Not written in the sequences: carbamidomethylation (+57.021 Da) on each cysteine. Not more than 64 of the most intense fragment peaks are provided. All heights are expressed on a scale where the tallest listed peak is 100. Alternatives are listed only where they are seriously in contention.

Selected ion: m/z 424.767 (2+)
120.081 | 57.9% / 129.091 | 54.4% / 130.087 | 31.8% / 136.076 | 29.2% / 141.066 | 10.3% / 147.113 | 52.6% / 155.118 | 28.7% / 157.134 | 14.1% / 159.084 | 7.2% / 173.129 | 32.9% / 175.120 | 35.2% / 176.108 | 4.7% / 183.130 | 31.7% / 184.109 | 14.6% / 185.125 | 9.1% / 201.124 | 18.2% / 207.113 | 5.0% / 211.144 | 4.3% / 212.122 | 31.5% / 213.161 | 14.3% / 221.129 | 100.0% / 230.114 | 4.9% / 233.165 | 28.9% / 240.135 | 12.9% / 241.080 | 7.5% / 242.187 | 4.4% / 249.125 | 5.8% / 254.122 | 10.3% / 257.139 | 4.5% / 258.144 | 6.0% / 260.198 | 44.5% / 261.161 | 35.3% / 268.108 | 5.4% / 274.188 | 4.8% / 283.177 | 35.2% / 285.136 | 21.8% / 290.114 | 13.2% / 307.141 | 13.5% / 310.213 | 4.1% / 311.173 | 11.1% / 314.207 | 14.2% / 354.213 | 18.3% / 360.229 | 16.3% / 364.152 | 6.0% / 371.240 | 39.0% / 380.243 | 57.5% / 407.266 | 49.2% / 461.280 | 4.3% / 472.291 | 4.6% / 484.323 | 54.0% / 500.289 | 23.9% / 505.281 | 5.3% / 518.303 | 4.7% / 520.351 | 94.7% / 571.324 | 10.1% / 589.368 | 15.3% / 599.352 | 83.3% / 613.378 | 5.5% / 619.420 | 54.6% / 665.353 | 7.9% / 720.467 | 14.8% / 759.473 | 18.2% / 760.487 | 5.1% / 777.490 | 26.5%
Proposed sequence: AGTVLFIK [99%]
Molecular formula: C41H69N9O10
Intensity explained: 40%
Cleavages seen: 7 of 7
From protein: NAD(P) transhydrogenase subunit beta (pntB, Q579I7)
Location: 419-426
Organism: Brucella abortus
Precursor neutral mass: 847.519 Da
Order taken from the database: none
Annotated peaks: y4 at 520.351, imm(F) at 120.081, y7-H2O++ at 380.243, y5 at 619.420, y1 at 147.113, y3 at 407.266, y2 at 260.198, y1-NH3 at 130.087, y7 at 777.490, y7-H2O at 759.473, internal VLF at 360.229, y6 at 720.467, internal TVL at 314.207, internal GTV-H2O at 240.135, b4-H2O at 311.173, b6-H2O at 571.324, internal GTV at 258.144, b3 at 230.114, y2-H2O at 242.187, internal TVLF at 461.280, y5++ at 310.213
Likely interfering peptide: TFDLPVR [z=2] - y1 at 175.120, b2 at 249.125, y2 at 274.188, b3 at 364.152, y3 at 371.240, y4 at 484.323, y5 at 599.352

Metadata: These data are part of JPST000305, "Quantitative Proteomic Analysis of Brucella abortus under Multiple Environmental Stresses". The origin of the sample is Brucella abortus. Sample details: strain: 104-M; material: cells. The proteins were cleaved with trypsin. Measured on Q Exactive.